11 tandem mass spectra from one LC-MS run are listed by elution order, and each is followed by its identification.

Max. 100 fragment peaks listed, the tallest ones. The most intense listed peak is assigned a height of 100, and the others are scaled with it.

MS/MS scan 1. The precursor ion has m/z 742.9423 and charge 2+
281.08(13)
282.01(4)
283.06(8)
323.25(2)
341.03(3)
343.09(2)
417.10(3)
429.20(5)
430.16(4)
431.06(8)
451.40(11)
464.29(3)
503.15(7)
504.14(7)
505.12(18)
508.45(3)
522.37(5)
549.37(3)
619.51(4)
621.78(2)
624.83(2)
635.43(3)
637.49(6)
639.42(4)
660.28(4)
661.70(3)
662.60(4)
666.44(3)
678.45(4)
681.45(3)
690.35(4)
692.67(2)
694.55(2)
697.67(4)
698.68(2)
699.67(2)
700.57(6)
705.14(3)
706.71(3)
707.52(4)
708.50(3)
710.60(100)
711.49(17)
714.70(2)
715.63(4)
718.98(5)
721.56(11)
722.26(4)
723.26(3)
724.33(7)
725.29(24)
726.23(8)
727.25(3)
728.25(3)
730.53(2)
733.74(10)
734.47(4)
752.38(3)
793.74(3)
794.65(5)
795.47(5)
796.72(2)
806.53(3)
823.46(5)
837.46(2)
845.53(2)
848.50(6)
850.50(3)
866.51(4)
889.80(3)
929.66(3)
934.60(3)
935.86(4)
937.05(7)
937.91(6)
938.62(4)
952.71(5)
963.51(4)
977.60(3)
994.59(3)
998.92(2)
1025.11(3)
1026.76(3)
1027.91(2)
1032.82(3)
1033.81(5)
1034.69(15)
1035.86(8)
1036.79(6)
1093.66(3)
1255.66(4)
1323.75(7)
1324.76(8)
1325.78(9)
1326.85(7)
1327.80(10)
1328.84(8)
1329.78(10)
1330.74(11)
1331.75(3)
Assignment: [+304.2071]-SVQAC[+57.0215]LAK[+304.2071]
Probability: 0.90
Theoretical neutral mass: 1483.8678 Da | Matched intensity: 12% | Backbone bonds with an ion: 7 of 7 | Neutral mass: 1483.870 Da
Fragment matches: 451.40 -> y1; 522.37 -> y2; 635.43 -> y3; 866.51 -> y5; 994.59 -> y6; 1093.66 -> y7; 619.51 -> b3; 690.35 -> b4; 850.50 -> b5; 963.51 -> b6; 1034.69 -> b7; 733.74 -> p-H2O^2+; 1035.86 -> b7 isotope

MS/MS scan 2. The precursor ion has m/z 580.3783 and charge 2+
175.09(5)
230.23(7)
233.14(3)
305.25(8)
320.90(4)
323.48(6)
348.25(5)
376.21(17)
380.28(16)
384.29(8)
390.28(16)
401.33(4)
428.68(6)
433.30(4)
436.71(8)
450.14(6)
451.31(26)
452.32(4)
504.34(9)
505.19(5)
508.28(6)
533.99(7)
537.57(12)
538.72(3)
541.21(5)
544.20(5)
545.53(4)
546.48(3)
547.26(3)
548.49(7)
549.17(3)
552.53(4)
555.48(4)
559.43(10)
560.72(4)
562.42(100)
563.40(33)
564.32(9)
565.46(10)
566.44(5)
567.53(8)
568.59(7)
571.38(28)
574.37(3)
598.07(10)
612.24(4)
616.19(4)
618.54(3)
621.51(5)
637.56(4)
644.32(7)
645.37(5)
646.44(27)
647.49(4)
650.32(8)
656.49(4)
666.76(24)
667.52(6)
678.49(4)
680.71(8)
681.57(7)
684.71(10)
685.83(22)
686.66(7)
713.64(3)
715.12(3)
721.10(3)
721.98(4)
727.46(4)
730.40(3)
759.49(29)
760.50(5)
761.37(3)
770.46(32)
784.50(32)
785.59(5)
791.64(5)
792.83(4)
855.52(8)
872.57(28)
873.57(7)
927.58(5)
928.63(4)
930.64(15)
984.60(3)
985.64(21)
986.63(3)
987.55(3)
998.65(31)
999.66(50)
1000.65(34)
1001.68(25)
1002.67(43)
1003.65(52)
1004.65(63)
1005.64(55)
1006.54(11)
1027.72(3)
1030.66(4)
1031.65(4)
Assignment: [+304.2071]-AGAAAILIR
Probability: 0.90
Theoretical neutral mass: 1158.7409 Da | Matched intensity: 20% | Backbone bonds with an ion: 7 of 8 | Neutral mass: 1158.742 Da
Fragment matches: 175.09 -> y1; 401.33 -> y3; 656.49 -> y6; 727.46 -> y7; 784.50 -> y8; 376.21 -> b1; 433.30 -> b2; 504.34 -> b3; 646.44 -> b5; 759.49 -> b6; 872.57 -> b7; 985.64 -> b8; 384.29 -> y3-NH3; 348.25 -> a1; 571.38 -> p-H2O^2+; 647.49 -> b5 isotope; 760.50 -> b6 isotope; 785.59 -> y8 isotope; 873.57 -> b7 isotope; 986.63 -> b8 isotope

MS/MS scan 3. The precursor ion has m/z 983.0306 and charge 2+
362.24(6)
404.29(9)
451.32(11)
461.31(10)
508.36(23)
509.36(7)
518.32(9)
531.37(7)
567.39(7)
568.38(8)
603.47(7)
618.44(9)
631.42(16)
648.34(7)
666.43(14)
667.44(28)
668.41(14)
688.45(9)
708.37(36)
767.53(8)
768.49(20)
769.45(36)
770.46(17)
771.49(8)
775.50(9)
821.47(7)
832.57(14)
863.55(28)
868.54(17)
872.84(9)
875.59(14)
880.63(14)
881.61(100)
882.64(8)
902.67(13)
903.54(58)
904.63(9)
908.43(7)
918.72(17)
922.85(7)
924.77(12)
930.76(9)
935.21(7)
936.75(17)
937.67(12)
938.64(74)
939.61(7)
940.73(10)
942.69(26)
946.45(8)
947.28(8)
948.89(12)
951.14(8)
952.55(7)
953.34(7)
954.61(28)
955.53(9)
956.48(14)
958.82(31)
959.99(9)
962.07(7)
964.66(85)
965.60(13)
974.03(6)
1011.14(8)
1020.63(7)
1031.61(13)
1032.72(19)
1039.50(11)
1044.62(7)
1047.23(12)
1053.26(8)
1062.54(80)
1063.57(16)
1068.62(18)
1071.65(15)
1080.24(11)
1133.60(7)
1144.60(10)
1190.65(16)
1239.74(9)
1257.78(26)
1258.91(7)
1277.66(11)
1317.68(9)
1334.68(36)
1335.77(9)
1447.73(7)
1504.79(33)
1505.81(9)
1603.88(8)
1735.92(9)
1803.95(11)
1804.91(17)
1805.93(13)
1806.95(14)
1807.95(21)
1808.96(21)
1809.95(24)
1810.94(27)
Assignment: [+304.2071]-GVGLGSGAPGSLPC[+57.0215]YLR
Probability: 0.99
Theoretical neutral mass: 1964.0474 Da | Matched intensity: 32% | Backbone bonds with an ion: 12 of 16 | Neutral mass: 1964.047 Da
Fragment matches: 451.32 -> y3; 708.37 -> y5; 821.47 -> y6; 908.43 -> y7; 1062.54 -> y9; 1133.60 -> y10; 567.39 -> y10^2+; 1190.65 -> y11; 1277.66 -> y12; 1334.68 -> y13; 1447.73 -> y14; 1504.79 -> y15; 1603.88 -> y16; 362.24 -> b1; 461.31 -> b2; 518.32 -> b3; 631.42 -> b4; 688.45 -> b5; 775.50 -> b6; 832.57 -> b7; 903.54 -> b8; 1144.60 -> b11; 1257.78 -> b12; 1044.62 -> y9-H2O; 1317.68 -> y13-NH3; 1239.74 -> b12-H2O; 603.47 -> a4; 875.59 -> a8; 974.03 -> p-H2O^2+; 904.63 -> b8 isotope; 1063.57 -> y9 isotope; 1258.91 -> b12 isotope; 1335.77 -> y13 isotope; 1505.81 -> y15 isotope

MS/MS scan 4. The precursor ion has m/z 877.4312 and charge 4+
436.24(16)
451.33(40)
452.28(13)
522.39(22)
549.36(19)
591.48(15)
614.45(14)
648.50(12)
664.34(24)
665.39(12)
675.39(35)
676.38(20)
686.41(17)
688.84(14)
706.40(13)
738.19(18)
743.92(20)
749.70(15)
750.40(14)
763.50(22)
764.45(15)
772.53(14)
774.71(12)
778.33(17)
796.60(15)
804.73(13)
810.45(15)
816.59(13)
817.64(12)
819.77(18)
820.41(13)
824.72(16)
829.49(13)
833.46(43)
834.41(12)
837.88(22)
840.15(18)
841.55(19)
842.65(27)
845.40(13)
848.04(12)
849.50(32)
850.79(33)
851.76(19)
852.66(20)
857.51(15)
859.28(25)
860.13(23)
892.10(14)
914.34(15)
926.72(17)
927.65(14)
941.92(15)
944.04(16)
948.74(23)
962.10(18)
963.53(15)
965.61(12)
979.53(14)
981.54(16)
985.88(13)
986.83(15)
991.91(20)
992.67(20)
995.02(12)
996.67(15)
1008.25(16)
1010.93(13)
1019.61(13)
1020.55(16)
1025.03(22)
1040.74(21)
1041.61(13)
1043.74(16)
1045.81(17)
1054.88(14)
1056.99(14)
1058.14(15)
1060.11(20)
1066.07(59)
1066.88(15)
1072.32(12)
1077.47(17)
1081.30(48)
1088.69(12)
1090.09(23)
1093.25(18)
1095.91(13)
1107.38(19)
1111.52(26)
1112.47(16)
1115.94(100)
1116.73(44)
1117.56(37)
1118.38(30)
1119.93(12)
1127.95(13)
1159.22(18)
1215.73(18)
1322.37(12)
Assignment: [+304.2071]-MIDVDSLTDK[+304.2071]EC[+57.0215]DWLNNYHLTC[+57.0215]R
Probability: 0.99
Theoretical neutral mass: 3505.6925 Da | Matched intensity: 14% | Backbone bonds with an ion: 10 of 22 | Neutral mass: 3505.696 Da
Fragment matches: 686.41 -> y5; 849.50 -> y6; 963.53 -> y7; 1077.47 -> y8; 1107.38 -> y14^2+; 664.34 -> b3; 763.50 -> b4; 965.61 -> b6; 1066.07 -> b13^2+; 1159.22 -> b14^2+; 436.24 -> y3 or b1; 549.36 -> y4 or b2; 665.39 -> b3 isotope

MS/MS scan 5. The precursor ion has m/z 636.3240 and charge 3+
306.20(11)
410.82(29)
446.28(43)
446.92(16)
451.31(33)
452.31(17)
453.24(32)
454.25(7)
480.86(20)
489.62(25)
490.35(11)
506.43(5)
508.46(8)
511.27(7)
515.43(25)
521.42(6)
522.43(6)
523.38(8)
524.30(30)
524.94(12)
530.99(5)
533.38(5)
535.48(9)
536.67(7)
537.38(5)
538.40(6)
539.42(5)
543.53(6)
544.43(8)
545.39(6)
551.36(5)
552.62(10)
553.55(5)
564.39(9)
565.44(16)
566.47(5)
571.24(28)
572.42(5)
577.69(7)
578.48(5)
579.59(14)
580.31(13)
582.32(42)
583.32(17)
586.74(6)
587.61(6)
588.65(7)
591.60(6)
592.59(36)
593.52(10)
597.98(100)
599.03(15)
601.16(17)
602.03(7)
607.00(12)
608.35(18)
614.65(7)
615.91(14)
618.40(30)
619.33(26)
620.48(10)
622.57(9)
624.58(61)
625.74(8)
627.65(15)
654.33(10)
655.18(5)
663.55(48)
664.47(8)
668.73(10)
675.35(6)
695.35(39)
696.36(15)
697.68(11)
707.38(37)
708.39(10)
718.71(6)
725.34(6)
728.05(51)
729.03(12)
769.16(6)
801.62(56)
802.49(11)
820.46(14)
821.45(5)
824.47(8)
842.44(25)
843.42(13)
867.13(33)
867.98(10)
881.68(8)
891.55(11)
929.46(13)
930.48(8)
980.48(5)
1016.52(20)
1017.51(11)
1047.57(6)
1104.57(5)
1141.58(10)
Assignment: [+304.2071]-DTGELASSFLEFMR
Probability: 0.99
Theoretical neutral mass: 1905.9467 Da | Matched intensity: 50% | Backbone bonds with an ion: 11 of 13 | Neutral mass: 1905.950 Da
Fragment matches: 306.20 -> y2; 453.24 -> y3; 582.32 -> y4; 695.35 -> y5; 842.44 -> y6; 929.46 -> y7; 1016.52 -> y8; 544.43 -> y9^2+; 601.16 -> y10^2+; 521.42 -> b2; 707.38 -> b4; 820.46 -> b5; 891.55 -> b6; 446.28 -> b6^2+; 533.38 -> b8^2+; 607.00 -> b9^2+; 663.55 -> b10^2+; 728.05 -> b11^2+; 801.62 -> b12^2+; 867.13 -> b13^2+; 824.47 -> y6-H2O; 480.86 -> b7-H2O^2+; 1047.57 -> b8-H2O; 524.30 -> b8-H2O^2+; 597.98 -> b9-H2O^2+; 654.33 -> b10-H2O^2+; 454.25 -> y3 isotope; 583.32 -> y4 isotope; 696.36 -> y5 isotope; 708.39 -> b4 isotope; 821.45 -> b5 isotope; 843.42 -> y6 isotope; 930.48 -> y7 isotope; 1017.51 -> y8 isotope

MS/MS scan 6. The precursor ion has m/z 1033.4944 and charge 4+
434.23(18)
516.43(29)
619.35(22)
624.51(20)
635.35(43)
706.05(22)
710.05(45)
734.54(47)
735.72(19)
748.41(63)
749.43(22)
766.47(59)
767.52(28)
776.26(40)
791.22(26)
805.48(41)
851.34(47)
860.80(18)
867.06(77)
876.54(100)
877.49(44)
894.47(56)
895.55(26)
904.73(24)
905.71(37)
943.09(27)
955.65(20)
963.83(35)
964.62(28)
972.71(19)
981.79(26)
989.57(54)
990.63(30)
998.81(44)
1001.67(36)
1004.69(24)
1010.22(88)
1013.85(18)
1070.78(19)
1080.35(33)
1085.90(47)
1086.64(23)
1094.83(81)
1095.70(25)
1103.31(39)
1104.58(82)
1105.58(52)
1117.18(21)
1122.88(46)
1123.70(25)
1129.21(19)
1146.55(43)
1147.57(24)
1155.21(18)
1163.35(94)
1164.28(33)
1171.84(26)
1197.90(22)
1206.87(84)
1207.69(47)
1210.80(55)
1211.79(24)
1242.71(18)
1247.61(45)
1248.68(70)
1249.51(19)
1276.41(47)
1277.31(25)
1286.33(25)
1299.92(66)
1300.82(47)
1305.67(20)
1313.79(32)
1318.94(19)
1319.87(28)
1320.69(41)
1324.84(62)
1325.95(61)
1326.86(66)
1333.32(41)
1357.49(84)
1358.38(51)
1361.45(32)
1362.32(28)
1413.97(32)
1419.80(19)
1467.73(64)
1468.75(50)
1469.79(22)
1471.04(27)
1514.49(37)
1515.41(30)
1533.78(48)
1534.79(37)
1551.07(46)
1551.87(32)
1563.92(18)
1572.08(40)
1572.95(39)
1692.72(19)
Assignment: [+304.2071]-EGSGIGAIDSNLDWSHNFTNMLGYTDHQFTELTR
Probability: 0.99
Theoretical neutral mass: 4129.9401 Da | Matched intensity: 55% | Backbone bonds with an ion: 26 of 33 | Neutral mass: 4129.948 Da
Fragment matches: 619.35 -> y5; 766.47 -> y6; 894.47 -> y7; 516.43 -> y8^2+; 1146.55 -> y9; 1247.61 -> y10; 624.51 -> y10^2+; 706.05 -> y11^2+; 1467.73 -> y12; 734.54 -> y12^2+; 1094.83 -> y18^2+; 1163.35 -> y19^2+; 1206.87 -> y20^2+; 1299.92 -> y21^2+; 867.06 -> y21^3+; 1357.49 -> y22^2+; 1413.97 -> y23^2+; 943.09 -> y23^3+; 1471.04 -> y24^2+; 1514.49 -> y25^2+; 1572.08 -> y26^2+; 1692.72 -> y29^2+; 434.23 -> b1; 635.35 -> b4; 748.41 -> b5; 805.48 -> b6; 876.54 -> b7; 989.57 -> b8; 1104.58 -> b9; 1305.67 -> b11; 1533.78 -> b13; 972.71 -> b16^2+; 1103.31 -> b18^2+; 1210.80 -> b20^2+; 1276.41 -> b21^2+; 1361.45 -> b23^2+; 1551.07 -> b26^2+; 1171.84 -> b29^3+; 1319.87 -> b33^3+; 767.52 -> y6 isotope; 877.49 -> b7 isotope; 895.55 -> y7 isotope; 990.63 -> b8 isotope; 1105.58 -> b9 isotope; 1147.57 -> y9 isotope; 1468.75 -> y12 isotope; 1534.79 -> b13 isotope

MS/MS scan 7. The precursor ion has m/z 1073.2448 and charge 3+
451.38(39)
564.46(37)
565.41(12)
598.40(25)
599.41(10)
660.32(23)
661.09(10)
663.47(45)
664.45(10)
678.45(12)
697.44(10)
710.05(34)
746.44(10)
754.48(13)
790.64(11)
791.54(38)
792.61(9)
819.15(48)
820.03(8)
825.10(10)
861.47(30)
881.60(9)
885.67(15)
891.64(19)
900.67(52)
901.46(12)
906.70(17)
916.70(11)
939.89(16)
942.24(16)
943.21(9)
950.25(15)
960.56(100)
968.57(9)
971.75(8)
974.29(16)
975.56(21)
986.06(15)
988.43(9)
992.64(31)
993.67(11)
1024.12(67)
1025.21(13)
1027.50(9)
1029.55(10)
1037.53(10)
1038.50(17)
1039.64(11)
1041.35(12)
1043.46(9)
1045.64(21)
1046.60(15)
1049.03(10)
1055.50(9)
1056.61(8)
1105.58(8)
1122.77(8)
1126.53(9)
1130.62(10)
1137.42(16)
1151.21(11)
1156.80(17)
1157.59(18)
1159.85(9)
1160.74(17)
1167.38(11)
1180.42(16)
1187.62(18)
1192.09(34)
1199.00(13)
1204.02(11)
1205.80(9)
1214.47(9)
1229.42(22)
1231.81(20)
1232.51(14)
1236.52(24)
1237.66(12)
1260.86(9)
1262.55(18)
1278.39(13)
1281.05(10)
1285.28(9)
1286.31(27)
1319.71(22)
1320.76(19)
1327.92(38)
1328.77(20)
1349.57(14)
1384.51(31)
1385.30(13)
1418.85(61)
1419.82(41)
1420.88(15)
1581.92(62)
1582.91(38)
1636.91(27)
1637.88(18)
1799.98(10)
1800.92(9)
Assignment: [+304.2071]-IFLIDC[+57.0215]PGVVYPSEDSETDIVLK[+304.2071]
Probability: 0.99
Theoretical neutral mass: 3216.7125 Da | Matched intensity: 43% | Backbone bonds with an ion: 12 of 22 | Neutral mass: 3216.713 Da
Fragment matches: 451.38 -> y1; 564.46 -> y2; 663.47 -> y3; 891.64 -> y5; 992.64 -> y6; 1636.91 -> y12; 819.15 -> y12^2+; 1799.98 -> y13; 900.67 -> y13^2+; 950.25 -> y14^2+; 1156.80 -> y18^2+; 1214.47 -> y19^2+; 678.45 -> b3; 906.70 -> b5; 1319.71 -> b9; 1418.85 -> b10; 710.05 -> b10^2+; 1581.92 -> b11; 1049.03 -> b16^2+; 1278.39 -> b20^2+; 1327.92 -> b21^2+; 1384.51 -> b22^2+; 791.54 -> b4 or b11^2+; 664.45 -> y3 isotope; 993.67 -> y6 isotope; 1320.76 -> b9 isotope; 1419.82 -> b10 isotope; 1582.91 -> b11 isotope; 1637.88 -> y12 isotope; 1800.92 -> y13 isotope

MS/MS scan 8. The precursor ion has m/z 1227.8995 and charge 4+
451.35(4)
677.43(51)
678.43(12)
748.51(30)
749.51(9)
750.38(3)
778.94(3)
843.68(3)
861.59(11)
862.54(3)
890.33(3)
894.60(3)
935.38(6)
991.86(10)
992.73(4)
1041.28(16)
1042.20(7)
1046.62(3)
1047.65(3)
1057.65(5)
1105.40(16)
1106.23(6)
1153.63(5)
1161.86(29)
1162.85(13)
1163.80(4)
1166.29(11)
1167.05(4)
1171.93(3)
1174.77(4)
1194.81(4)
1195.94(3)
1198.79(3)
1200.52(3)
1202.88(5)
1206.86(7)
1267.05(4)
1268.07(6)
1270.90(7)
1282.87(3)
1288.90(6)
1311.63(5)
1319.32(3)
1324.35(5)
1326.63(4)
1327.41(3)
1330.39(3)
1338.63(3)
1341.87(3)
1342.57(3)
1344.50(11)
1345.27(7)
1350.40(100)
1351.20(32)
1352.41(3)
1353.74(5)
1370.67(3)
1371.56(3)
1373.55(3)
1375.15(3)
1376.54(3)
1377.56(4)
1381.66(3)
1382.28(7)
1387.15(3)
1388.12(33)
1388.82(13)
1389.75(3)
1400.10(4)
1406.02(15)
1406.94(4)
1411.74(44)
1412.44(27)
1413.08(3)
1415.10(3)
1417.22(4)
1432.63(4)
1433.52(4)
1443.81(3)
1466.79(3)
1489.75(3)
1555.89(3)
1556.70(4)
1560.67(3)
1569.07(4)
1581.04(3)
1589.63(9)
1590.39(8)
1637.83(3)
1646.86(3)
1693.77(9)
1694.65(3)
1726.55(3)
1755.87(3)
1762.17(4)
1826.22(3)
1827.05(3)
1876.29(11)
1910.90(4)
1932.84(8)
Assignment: [+304.2071]-YITSLNEDSTVHGFLVQLPLDSENSINTEEVINAIAPEK[+304.2071]
Probability: 0.98
Theoretical neutral mass: 4907.5577 Da | Matched intensity: 49% | Backbone bonds with an ion: 12 of 38 | Neutral mass: 4907.569 Da
Fragment matches: 451.35 -> y1; 677.43 -> y3; 748.51 -> y4; 861.59 -> y5; 1046.62 -> y7; 1388.12 -> y10; 991.86 -> b15^2+; 1041.28 -> b16^2+; 1105.40 -> b17^2+; 1161.86 -> b18^2+; 1324.35 -> b21^2+; 1589.63 -> b26^2+; 1406.02 -> y23-H2O^2+; 1411.74 -> b10-NH3; 1350.40 -> y22^2+ or b34^3+; 678.43 -> y3 isotope; 749.51 -> y4 isotope; 862.54 -> y5 isotope

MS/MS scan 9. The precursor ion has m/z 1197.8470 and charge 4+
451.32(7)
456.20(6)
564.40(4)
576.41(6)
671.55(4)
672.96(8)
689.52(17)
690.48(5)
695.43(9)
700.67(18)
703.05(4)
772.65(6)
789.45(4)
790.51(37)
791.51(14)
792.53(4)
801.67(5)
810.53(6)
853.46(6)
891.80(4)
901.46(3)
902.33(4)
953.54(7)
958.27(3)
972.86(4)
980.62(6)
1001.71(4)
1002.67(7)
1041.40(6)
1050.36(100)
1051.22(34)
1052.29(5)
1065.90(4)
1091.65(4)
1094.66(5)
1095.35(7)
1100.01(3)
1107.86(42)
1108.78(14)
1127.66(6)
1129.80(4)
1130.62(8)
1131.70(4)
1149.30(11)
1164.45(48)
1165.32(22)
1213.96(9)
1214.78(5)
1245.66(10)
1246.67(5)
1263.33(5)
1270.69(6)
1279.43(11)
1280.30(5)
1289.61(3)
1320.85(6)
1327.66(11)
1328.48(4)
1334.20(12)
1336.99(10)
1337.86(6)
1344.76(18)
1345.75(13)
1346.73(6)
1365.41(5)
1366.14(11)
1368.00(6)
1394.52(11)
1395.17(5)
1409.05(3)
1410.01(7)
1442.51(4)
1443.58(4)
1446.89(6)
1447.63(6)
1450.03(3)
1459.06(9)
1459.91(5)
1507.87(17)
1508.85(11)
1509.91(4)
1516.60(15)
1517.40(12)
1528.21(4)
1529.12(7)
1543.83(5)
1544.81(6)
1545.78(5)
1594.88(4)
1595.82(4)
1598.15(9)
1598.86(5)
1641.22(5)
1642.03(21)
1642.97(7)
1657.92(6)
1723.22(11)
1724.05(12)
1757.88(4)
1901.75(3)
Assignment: [+304.2071]-LGTITPDGADVYSYDEDDMVLDPSLAEHLSHFGIDMLK[+304.2071]
Probability: 0.99
Theoretical neutral mass: 4787.3483 Da | Matched intensity: 52% | Backbone bonds with an ion: 20 of 37 | Neutral mass: 4787.359 Da
Fragment matches: 451.32 -> y1; 695.43 -> y3; 810.53 -> y4; 980.62 -> y6; 1127.66 -> y7; 1050.36 -> y16^2+; 1107.86 -> y17^2+; 1164.45 -> y18^2+; 1213.96 -> y19^2+; 1459.06 -> y23^2+; 1516.60 -> y24^2+; 1598.15 -> y25^2+; 1723.22 -> y27^2+; 1149.30 -> y27^3+; 576.41 -> b3; 689.52 -> b4; 790.51 -> b5; 1002.67 -> b7; 1130.62 -> b9; 1245.66 -> b10; 1344.76 -> b11; 1507.87 -> b12; 1594.88 -> b13; 1757.88 -> b14; 671.55 -> b4-H2O; 1279.43 -> y20^2+ or b21-H2O^2+; 1336.99 -> y21^2+ or b22-H2O^2+; 1394.52 -> y22^2+ or b23^2+; 690.48 -> b4 isotope; 791.51 -> b5 isotope; 1131.70 -> b9 isotope; 1508.85 -> b12 isotope; 1595.82 -> b13 isotope

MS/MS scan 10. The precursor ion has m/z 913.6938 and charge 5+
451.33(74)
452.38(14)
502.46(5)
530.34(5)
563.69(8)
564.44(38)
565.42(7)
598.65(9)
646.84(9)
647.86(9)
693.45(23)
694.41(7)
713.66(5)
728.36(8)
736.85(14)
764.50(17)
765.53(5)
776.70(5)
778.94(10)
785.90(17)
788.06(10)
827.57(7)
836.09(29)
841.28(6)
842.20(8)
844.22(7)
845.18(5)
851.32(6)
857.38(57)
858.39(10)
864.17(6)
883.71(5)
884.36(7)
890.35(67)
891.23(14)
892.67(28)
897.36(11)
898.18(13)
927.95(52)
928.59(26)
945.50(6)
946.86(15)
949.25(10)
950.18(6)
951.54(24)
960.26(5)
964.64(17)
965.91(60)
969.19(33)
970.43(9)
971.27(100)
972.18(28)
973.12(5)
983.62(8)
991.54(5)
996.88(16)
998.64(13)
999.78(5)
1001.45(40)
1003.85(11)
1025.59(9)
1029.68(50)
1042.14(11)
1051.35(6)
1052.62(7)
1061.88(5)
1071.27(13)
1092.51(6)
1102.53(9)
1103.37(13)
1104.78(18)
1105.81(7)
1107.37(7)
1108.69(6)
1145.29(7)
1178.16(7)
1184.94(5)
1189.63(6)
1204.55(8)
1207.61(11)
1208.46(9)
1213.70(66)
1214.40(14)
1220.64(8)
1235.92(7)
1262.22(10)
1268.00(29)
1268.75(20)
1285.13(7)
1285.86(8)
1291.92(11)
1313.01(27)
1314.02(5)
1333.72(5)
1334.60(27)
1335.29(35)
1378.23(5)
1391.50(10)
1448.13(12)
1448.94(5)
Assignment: [+304.2071]-LAAAQADMESSK[+304.2071]EPGLFDVVIINDSLDQAYAELK[+304.2071]
Probability: 0.99
Theoretical neutral mass: 4563.4240 Da | Matched intensity: 30% | Backbone bonds with an ion: 14 of 33 | Neutral mass: 4563.433 Da
Fragment matches: 451.33 -> y1; 564.44 -> y2; 693.45 -> y3; 764.50 -> y4; 998.64 -> y6; 778.94 -> y11^2+; 836.09 -> y12^2+; 892.67 -> y13^2+; 949.25 -> y14^2+; 1313.01 -> y21^2+; 1207.61 -> y27^3+; 945.50 -> b7; 971.27 -> b13^2+; 1104.78 -> b16^2+; 1178.16 -> b17^2+; 1285.13 -> b19^2+; 1391.50 -> b21^2+; 1448.13 -> b22^2+; 1108.69 -> y7-H2O; 452.38 -> y1 isotope; 565.42 -> y2 isotope; 694.41 -> y3 isotope; 765.53 -> y4 isotope; 999.78 -> y6 isotope

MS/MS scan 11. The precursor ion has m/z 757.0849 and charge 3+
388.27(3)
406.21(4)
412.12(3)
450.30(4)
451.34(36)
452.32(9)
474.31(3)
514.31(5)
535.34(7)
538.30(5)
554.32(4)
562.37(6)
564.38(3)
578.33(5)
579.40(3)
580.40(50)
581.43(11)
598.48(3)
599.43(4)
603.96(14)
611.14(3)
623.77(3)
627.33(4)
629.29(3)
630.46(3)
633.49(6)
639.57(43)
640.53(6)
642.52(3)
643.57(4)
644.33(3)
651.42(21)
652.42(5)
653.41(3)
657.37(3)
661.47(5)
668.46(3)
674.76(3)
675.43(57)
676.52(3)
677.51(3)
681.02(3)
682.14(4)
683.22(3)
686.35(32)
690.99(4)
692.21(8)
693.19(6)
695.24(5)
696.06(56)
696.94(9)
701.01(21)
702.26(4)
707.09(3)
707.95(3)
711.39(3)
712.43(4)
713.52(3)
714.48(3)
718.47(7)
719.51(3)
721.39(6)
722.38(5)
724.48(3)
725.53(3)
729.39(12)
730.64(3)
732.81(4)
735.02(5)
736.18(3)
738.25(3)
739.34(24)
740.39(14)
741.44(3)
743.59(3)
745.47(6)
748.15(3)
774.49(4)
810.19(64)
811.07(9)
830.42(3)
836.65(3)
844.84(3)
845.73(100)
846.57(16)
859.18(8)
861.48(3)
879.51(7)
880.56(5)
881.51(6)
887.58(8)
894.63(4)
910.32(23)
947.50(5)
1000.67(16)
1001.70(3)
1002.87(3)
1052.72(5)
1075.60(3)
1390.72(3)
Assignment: [+304.2071]-WVEDIQMAIDLAEK[+304.2071]
Probability: 0.99
Theoretical neutral mass: 2268.2321 Da | Matched intensity: 48% | Backbone bonds with an ion: 8 of 13 | Neutral mass: 2268.233 Da
Fragment matches: 451.34 -> y1; 580.40 -> y2; 651.42 -> y3; 879.51 -> y5; 947.50 -> b5; 1075.60 -> b6; 603.96 -> b7^2+; 639.57 -> b8^2+; 1390.72 -> b9; 696.06 -> b9^2+; 810.19 -> b11^2+; 845.73 -> b12^2+; 910.32 -> b13^2+; 452.32 -> y1 isotope; 581.43 -> y2 isotope; 652.42 -> y3 isotope; 880.56 -> y5 isotope

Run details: The sample is from Homo sapiens. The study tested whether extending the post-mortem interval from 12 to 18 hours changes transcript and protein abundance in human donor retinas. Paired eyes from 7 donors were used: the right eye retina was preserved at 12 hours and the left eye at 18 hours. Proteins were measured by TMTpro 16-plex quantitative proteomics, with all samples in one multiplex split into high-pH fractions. Protease used: trypsin. MS2 spectra: CID, acquired on Orbitrap Eclipse. Fragment masses are of low resolution, good to about 0.5 m/z.